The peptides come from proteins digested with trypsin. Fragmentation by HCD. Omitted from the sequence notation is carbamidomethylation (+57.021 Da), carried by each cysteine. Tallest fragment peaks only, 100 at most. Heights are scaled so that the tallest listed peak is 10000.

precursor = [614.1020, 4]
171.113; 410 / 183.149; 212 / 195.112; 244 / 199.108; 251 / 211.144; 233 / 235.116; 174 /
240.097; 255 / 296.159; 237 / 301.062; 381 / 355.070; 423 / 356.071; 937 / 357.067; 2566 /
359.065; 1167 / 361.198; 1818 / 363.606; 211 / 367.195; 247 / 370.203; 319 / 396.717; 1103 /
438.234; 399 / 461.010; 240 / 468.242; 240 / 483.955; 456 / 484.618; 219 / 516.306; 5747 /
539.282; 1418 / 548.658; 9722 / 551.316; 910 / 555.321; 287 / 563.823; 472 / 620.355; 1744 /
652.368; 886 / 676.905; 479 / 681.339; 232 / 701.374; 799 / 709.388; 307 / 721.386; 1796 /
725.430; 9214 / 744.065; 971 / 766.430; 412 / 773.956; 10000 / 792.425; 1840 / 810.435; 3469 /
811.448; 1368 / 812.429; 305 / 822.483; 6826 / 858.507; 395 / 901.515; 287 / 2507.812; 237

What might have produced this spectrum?
1. TPPTAALSAPPPLISTLGGRPVSPR (98%)

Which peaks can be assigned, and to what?
y5 = 555.321 | y11++ = 563.823 | y12++ = 620.355 | y13++ = 676.905 | y14++ = 725.430 | y14+++ = 483.955 | y15++ = 773.956 | y15+++ = 516.306 | y16++ = 822.483 | y16+++ = 548.658 | y18++ = 901.515 | b2 = 199.108 | b3 = 296.159 | b5 = 468.242 | b6 = 539.282 | b7 = 652.368 | b9 = 810.435 | b8-H2O = 721.386 | b9-H2O = 792.425 | a2 = 171.113 | int(PL-CO) = 183.149 | int(PP) = 195.112 | int(PL) = 211.144 | int(PPTA) = 367.195 | int(PPTAA) = 438.234 | int(PPTAAL) = 551.316

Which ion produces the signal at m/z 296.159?
The ion b3 gives the peak at m/z 296.159; it corresponds to the first 3 residues (TPP), charge 1+.

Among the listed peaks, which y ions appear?
y5, y11, y12, y13, y14, y15, y16 and y18.